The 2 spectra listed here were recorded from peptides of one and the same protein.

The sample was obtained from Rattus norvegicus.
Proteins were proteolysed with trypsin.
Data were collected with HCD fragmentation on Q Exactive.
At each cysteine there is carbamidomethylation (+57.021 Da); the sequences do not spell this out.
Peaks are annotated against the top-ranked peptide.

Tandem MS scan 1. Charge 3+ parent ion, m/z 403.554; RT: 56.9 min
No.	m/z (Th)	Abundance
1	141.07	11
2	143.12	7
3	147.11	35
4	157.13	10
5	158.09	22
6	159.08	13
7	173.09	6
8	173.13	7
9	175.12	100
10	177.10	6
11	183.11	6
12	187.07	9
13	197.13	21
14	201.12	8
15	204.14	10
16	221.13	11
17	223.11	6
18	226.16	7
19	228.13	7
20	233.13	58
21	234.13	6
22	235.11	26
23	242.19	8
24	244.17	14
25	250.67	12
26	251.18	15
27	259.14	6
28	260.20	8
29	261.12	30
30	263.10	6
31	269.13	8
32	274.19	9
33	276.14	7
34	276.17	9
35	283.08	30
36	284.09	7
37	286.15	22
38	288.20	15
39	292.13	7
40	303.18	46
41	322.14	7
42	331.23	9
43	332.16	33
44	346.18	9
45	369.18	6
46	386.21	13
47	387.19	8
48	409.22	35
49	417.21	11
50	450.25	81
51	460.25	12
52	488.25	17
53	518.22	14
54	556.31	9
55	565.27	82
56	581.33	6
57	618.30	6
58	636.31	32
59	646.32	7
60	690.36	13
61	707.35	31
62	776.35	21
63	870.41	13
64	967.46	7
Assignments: y1 +R = 175.12, y2 +Q = 303.18, y3 +F = 450.25, y4 +D = 565.27, y5 +A = 636.31, y6 +A = 707.35, y7 +Y = 870.41, y8 +P = 967.46, b2 +LK = 242.19, y1-17 = 158.09, y2-17 = 286.15, y5-18 = 618.30, b5-17 = 556.31, int. AD-28 = 159.08, int. AD = 187.07, int. KP = 226.16, int. PY-28 = 233.13, int. YA = 235.11, int. PY = 261.12, int. DF = 263.10, int. FQ = 276.14, int. PYA = 332.16, int. PYAAD = 518.22
ID: LKPYAADFQR
Posterior probability: 0.99

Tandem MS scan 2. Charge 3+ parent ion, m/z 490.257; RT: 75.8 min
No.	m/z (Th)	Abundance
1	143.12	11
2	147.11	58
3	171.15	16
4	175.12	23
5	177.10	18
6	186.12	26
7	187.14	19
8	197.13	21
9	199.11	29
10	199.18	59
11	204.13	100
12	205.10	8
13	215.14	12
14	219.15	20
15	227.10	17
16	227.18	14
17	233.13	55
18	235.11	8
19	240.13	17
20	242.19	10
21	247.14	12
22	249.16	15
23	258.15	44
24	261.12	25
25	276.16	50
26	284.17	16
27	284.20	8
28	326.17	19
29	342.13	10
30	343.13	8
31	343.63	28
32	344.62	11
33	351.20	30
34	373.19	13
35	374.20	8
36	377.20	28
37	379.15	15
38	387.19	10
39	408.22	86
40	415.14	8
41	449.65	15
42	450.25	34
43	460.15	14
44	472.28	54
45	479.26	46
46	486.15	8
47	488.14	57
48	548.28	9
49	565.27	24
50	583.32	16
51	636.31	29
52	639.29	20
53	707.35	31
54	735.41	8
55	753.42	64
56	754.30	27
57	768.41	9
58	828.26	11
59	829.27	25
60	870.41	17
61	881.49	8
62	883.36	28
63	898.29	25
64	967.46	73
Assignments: y1 +R = 175.12, y3 +FQ = 450.25, y4 +D = 565.27, y5 +A = 636.31, y6 +A = 707.35, y7 +Y = 870.41, y8 +P = 967.46, y9^2 +K = 548.28, b2 +PY = 261.12, b3 +L = 374.20, b7-18^2 = 408.22, a2 = 233.13
ID: PYLKPYAADFQR
Posterior probability: 0.99

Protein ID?
1,4-alpha-glucan branching enzyme (Gbe1, A0A0G2JTB2).

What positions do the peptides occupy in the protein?
PYLKPYAADFQR (36-47), LKPYAADFQR (38-47).

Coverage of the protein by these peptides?
Coverage by residue: 12 of 727 (2%).